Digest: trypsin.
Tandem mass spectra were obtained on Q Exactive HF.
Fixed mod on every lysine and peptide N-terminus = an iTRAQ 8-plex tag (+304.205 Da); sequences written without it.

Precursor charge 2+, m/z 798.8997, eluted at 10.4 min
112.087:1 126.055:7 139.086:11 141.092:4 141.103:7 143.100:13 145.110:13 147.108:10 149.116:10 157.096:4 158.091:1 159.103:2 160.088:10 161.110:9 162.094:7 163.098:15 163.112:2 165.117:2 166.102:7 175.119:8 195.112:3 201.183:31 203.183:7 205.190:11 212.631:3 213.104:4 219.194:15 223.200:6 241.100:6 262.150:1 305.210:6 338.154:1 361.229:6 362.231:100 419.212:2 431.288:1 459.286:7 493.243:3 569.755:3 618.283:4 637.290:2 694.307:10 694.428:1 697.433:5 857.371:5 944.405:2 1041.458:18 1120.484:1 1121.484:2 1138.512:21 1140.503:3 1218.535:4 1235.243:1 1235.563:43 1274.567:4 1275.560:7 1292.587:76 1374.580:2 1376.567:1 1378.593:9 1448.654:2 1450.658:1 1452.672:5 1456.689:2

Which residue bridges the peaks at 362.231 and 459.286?
The residue matching the gap of 97.055 is proline (P), residue mass 97.053.

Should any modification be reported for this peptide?
No, none.

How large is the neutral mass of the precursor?
M = (m/z − 1.00728) × 2 = 1595.785 Da.

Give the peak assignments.
m/z 175.12: y1 +R
m/z 262.15: y2 +S
m/z 637.29: y7
m/z 694.31: y8 +G
m/z 857.37: y9 +Y
m/z 944.41: y10 +S
m/z 1041.46: y11 +P
m/z 1138.51: y12 +P
m/z 569.76: y12++
m/z 1235.56: y13 +P
m/z 618.28: y13++
m/z 362.23: b1 +G
m/z 459.29: b2 +P
m/z 158.09: y1-NH3
m/z 1121.48: y12-NH3
m/z 1218.54: y13-NH3
m/z 431.29: a2
m/z 112.09: immonium R-NH3
m/z 305.21: cleaved tag

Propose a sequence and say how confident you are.
GPPPSYGGSSGSSR (0.99)

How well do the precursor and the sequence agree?
Calculated m/z: 798.8996; error: +0.1 ppm.

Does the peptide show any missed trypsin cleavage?
No missed sites.